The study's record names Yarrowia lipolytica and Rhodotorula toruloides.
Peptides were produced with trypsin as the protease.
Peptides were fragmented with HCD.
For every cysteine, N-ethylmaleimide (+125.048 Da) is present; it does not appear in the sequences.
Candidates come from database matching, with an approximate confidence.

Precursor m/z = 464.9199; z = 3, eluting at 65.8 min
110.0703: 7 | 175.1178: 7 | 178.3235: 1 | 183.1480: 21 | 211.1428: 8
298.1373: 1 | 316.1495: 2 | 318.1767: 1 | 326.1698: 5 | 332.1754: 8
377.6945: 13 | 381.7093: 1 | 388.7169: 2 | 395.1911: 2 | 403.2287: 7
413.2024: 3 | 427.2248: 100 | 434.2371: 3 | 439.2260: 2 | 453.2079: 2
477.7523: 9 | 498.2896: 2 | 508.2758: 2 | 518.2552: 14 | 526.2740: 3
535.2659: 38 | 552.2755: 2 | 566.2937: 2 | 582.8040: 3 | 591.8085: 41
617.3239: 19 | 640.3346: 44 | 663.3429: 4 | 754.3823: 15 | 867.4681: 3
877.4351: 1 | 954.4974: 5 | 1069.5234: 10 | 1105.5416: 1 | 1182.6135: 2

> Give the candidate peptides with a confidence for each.
LPIDSLHVDLDR
ID confidence: 99%

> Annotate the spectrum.
y1 (175.1178), y3 (403.2287), y4 (518.2552), y5 (617.3239), y6 (754.3823), y6 2+ (377.6945), y7 (867.4681), y7 2+ (434.2371), y8 (954.4974), y8 2+ (477.7523), y9 (1069.5234), y9 2+ (535.2659), y10 (1182.6135), y10 2+ (591.8085), y11 2+ (640.3346), y11 3+ (427.2248), b2 (211.1428), b7 2+ (388.7169), y10-H2O 2+ (582.8040), b5-H2O (508.2758), a2 (183.1480), internal IDS-H2O (298.1373), internal IDS (316.1495), internal PID (326.1698), internal PIDS (413.2024), internal DSLH (453.2079), internal PIDSLH (663.3429), imm(H) (110.0703)